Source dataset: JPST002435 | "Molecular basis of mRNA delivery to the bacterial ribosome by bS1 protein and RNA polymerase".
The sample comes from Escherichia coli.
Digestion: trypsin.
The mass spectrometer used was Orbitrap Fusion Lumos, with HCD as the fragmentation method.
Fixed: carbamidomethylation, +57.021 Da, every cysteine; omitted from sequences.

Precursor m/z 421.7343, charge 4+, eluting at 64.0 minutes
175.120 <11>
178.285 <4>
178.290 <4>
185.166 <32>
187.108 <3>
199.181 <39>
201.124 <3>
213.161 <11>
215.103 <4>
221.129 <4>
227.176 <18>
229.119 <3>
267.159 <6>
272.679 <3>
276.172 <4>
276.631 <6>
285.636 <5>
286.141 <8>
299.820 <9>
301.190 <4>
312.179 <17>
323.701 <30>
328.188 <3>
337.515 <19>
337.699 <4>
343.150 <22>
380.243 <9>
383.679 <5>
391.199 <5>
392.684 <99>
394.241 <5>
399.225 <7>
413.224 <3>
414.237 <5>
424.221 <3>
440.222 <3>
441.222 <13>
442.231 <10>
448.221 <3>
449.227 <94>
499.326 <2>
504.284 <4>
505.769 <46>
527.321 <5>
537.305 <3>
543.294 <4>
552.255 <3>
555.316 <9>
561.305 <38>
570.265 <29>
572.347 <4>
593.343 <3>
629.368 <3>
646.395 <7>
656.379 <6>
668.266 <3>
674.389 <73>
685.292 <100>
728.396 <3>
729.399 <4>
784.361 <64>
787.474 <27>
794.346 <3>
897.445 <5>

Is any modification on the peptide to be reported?
Negative.

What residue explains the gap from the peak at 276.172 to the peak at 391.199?
A residue mass of 115.027, that of aspartate (D), matches the observed gap of 115.027.

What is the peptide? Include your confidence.
FKDLGLLIVDEEHR
Estimated probability: 99%
Other candidates: -

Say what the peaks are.
175.12 is y1, 185.17 is int IV-CO, 187.11 is int VD-CO, 199.18 is int LL-CO, 201.12 is int DL-CO, 213.16 is int IV, 215.10 is int VD, 227.18 is int LL, 229.12 is int DL, 276.17 is b2, 276.63 is y4-H2O++, 285.64 is y4++, 286.14 is int DLG, 299.82 is y7+++, 312.18 is y2, 328.19 is int IVD, 337.52 is y8+++, 337.70 is b6++, 343.15 is y5++, 383.68 is y6-H2O++, 391.20 is b3, 392.68 is y6++, 394.24 is b7++, 399.23 is int DLGL, 414.24 is int KDLG, 440.22 is y7-H2O++, 441.22 is y3, 449.23 is y7++, 504.28 is b4, 505.77 is y8++, 543.29 is b5-H2O, 552.26 is y4-H2O, 561.31 is b5, 570.27 is y4, 646.40 is a6, 656.38 is b6-H2O, 668.27 is y5-NH3, 674.39 is b6, 685.29 is y5, 784.36 is y6, 787.47 is b7, 897.45 is y7

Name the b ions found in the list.
b2, b3, b4, b5, b6 and b7.